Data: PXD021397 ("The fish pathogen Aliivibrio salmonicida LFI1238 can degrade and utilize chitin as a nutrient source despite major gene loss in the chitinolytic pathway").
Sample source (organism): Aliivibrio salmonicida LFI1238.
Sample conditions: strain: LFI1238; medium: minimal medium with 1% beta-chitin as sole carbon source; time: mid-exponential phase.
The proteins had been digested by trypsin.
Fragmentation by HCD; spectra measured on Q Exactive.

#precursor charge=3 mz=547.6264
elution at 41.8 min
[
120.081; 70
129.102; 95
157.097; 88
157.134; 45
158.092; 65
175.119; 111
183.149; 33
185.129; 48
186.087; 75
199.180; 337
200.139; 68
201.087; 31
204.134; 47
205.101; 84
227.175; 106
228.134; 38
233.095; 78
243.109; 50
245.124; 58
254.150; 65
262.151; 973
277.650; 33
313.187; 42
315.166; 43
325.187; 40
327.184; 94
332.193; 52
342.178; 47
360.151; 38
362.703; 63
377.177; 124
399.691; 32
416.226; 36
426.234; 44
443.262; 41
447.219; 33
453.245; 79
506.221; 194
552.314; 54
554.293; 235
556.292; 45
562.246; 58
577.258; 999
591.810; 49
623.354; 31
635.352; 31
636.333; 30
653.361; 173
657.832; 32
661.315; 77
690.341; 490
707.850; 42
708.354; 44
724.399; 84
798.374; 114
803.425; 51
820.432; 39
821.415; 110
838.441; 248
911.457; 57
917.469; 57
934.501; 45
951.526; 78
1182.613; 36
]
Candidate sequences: {"TPINQVANIIAEDSR": "secure, 99%"}
Precursor error: +2.7 ppm
Share of listed intensity explained: 71%
Cleavages seen: 11 of 14
Residues whose order the peaks leave open: T1-N4
Ions assigned:
m/z 175.119: y1+ +R
m/z 262.151: y2+ +S
m/z 377.177: y3+ +D
m/z 506.221: y4+ +E
m/z 577.258: y5+ +A
m/z 690.341: y6+ +I
m/z 803.425: y7+ +I
m/z 917.469: y8+ +N
m/z 426.234: b4+
m/z 554.293: b5+ +Q
m/z 653.361: b6+ +V
m/z 724.399: b7+ +A
m/z 838.441: b8+ +N
m/z 951.526: b9+ +I
m/z 158.092: y1-NH3+
m/z 245.124: y2-NH3+
m/z 360.151: y3-NH3+
m/z 635.352: b6-H2O+
m/z 636.333: b6-NH3+
m/z 820.432: b8-H2O+
m/z 821.415: b8-NH3+
m/z 934.501: b9-NH3+
m/z 157.134: int. IA-CO
m/z 185.129: int. IA
m/z 186.087: int. AN
m/z 200.139: int. IN-CO
m/z 201.087: int. AE
m/z 228.134: int. IN
m/z 243.109: int. NQ
m/z 325.187: int. PIN
m/z 342.178: int. NQV
m/z 453.245: int. PINQ
m/z 552.314: int. PINQV
m/z 623.354: int. PINQVA
Likely co-fragmented peptide: LLTMASLLHVDDQGK, charge 3, m/z 547.63; its peaks: y2+ 204.134, b2+ 227.175, y3+ 332.193, y4+ 447.219, y5+ 562.246, y6+ 661.315, y7+ 798.374, y8+ 911.457, y11+ 1182.613